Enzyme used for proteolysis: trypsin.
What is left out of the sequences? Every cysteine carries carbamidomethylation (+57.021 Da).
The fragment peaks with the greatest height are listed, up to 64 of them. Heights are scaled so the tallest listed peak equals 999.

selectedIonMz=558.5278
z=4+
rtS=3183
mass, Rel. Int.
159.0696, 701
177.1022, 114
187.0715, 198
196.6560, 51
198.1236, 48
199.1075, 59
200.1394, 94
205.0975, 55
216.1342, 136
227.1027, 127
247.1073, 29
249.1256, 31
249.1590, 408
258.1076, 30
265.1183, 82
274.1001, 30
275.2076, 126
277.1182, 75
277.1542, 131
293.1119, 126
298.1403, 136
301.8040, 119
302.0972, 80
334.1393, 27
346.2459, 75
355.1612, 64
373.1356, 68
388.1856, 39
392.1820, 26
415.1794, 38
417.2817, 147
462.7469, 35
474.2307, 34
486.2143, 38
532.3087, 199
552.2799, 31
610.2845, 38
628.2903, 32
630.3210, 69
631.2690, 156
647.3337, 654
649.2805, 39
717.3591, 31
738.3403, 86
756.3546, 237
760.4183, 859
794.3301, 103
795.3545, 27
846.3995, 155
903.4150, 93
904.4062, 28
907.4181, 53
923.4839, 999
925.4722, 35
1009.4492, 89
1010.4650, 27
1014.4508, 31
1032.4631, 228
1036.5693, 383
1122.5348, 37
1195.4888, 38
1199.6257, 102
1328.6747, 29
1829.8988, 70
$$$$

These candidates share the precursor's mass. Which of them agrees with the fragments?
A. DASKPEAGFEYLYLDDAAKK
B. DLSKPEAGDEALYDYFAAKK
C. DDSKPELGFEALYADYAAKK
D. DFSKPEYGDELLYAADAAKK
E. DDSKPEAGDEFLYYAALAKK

(A)
Ion matches (b and y): 17 for A, 4 for B, 3 for C, 4 for D and 2 for E.

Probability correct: 99%
Ion assignments: {"923.4839": "y8", "760.4183": "y7", "647.3337": "y6", "249.1590": "internal YL-CO", "1036.5693": "y9", "756.3546": "b8", "1032.4631": "b10", "532.3087": "y5", "187.0715": "b2", "631.2690": "internal PEAGFE", "417.2817": "y4", "216.1342": "internal SK", "298.1403": "internal PEA", "277.1542": "internal YL", "227.1027": "internal PE", "293.1119": "internal EY", "275.2076": "y2", "177.1022": "internal GF-CO", "1199.6257": "y10", "200.1394": "internal AK", "903.4150": "b9", "738.3403": "b8-H2O", "265.1183": "internal EY-CO", "302.0972": "internal DDA", "346.2459": "y3", "277.1182": "internal FE", "1829.8988": "y16", "373.1356": "internal DDAA", "355.1612": "internal PEAG", "199.1075": "internal PE-CO", "205.0975": "internal GF", "198.1236": "internal SK-H2O", "415.1794": "internal LDDA", "610.2845": "b6-H2O", "628.2903": "b6", "249.1256": "internal FE-CO", "1014.4508": "b10-H2O", "258.1076": "internal EAG", "274.1001": "b3", "1328.6747": "y11", "334.1393": "internal GFE", "392.1820": "internal YLD"}